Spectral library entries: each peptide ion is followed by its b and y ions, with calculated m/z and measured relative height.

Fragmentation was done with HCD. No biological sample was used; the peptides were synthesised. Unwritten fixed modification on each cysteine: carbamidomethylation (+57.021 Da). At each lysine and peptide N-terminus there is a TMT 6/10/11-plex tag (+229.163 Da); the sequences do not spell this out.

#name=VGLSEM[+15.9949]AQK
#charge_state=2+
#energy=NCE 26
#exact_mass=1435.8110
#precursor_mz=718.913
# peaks
- 1108.587;94.0 [y(8)+]
- 1061.550;32.0 [b(8)+]
- 938.481;55.0 [y(6)+]
- 933.491;22.0 [b(7)+]
- 862.454;14.0 [b(6)+]
- 851.449;13.0 [y(5)+]
- 722.407;33.0 [y(4)+]
- 715.419;44.0 [b(5)+]
- 586.376;24.0 [b(4)+]
- 575.371;39.0 [y(3)+]
- 504.334;20.0 [y(2)+]
- 499.344;74.0 [b(3)+]
- 386.260;18.0 [b(2)+]
- 376.276;44.0 [y(1)+]
- 329.239;100.0 [b(1)+]
END

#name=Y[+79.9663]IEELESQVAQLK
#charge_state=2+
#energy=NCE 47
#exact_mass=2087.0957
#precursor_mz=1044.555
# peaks
- 1301.586;4.0 [b(8)+]
- 1086.496;12.0 [b(6)+]
- 957.453;21.0 [b(5)+]
- 844.369;51.0 [b(4)+]
- 787.524;4.0 [y(5)+]
- 715.327;51.0 [b(3)+]
- 688.456;9.0 [y(4)+]
- 617.418;9.0 [y(3)+]
- 586.284;27.0 [b(2)+]
- 489.360;25.0 [y(2)+]
- 473.200;100.0 [b(1)+]
- 376.276;45.0 [y(1)+]
END

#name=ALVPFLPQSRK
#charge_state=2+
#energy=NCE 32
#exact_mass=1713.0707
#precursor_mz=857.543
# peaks
- 1413.878;9.0 [y(10)+]
- 1338.810;2.0 [b(10)+]
- 1300.794;13.0 [y(9)+]
- 1201.725;100.0 [y(8)+]
- 1104.673;3.0 [y(7)+]
- 957.604;3.0 [y(6)+]
- 870.565;8.0 [b(6)+]
- 844.520;14.0 [y(5)+]
- 757.481;4.0 [b(5)+]
- 707.443;2.0 [y(10)++]
- 669.908;3.0 [b(10)++]
- 650.901;3.0 [y(9)++]
- 601.366;10.0 [y(8)++]
- 513.360;80.0 [b(3)+]
- 414.291;41.0 [b(2)+]
- 376.276;6.0 [y(1)+]
- 301.207;16.0 [b(1)+]
END

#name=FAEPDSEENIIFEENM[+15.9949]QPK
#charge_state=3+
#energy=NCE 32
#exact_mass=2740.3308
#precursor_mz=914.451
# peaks
- 1474.726;5.0 [b(11)+]
- 1380.703;3.0 [y(9)+]
- 1361.642;11.0 [b(10)+]
- 1267.619;8.0 [y(8)+]
- 1248.558;21.0 [b(9)+]
- 1134.515;13.0 [b(8)+]
- 1120.551;5.0 [y(7)+]
- 1005.473;19.0 [b(7)+]
- 991.508;6.0 [y(6)+]
- 876.430;9.0 [b(6)+]
- 862.465;10.0 [y(5)+]
- 789.398;22.0 [b(5)+]
- 748.422;8.0 [y(4)+]
- 601.387;10.0 [y(3)+]
- 577.318;42.0 [b(3)+]
- 473.328;100.0 [y(2)+]
- 448.276;5.0 [b(2)+]
- 376.276;17.0 [y(1)+]
END

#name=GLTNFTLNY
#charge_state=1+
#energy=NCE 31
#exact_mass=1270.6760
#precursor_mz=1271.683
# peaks
- 1090.609;46.0 [b(8)+]
- 976.567;47.0 [b(7)+]
- 863.482;100.0 [b(6)+]
- 762.435;73.0 [b(5)+]
- 615.366;76.0 [b(4)+]
- 501.323;33.0 [b(3)+]
- 400.276;26.0 [b(2)+]
- 296.124;3.0 [y(2)+]
- 287.192;14.0 [b(1)+]
END

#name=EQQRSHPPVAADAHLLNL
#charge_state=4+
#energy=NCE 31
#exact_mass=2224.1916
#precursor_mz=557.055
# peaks
- 1133.631;1.0 [y(11)+]
- 1036.579;1.0 [y(10)+]
- 995.522;1.0 [b(6)+]
- 937.510;5.0 [y(9)+]
- 877.450;2.0 [b(14)++]
- 866.473;3.0 [y(8)+]
- 808.921;31.0 [b(13)++]
- 795.436;3.0 [y(7)+]
- 773.402;15.0 [b(12)++]
- 715.889;2.0 [b(11)++]
- 698.706;15.0 [b(17)+++]
- 680.370;6.0 [b(10)++]
- 660.692;8.0 [b(16)+++]
- 644.852;6.0 [b(9)++]
- 622.997;14.0 [b(15)+++]
- 615.846;9.0 [y(12)++]
- 609.372;1.0 [y(5)+]
- 585.303;31.0 [b(14)+++]
- 567.319;2.0 [y(11)++]
- 546.791;5.0 [b(7)++]
- 539.616;13.0 [b(13)+++]
- 515.937;18.0 [b(12)+++]
- 498.265;100.0 [b(6)++]
- 477.595;2.0 [b(11)+++]
- 453.916;8.0 [b(10)+++]
- 430.237;18.0 [b(9)+++]
- 429.735;2.0 [b(5)++]
- 397.214;1.0 [b(8)+++]
- 364.863;5.0 [b(7)+++]
- 359.229;1.0 [y(3)+]
- 332.512;2.0 [b(6)+++]
- 246.145;6.0 [y(2)+]
- 132.102;6.0 [y(1)+]
END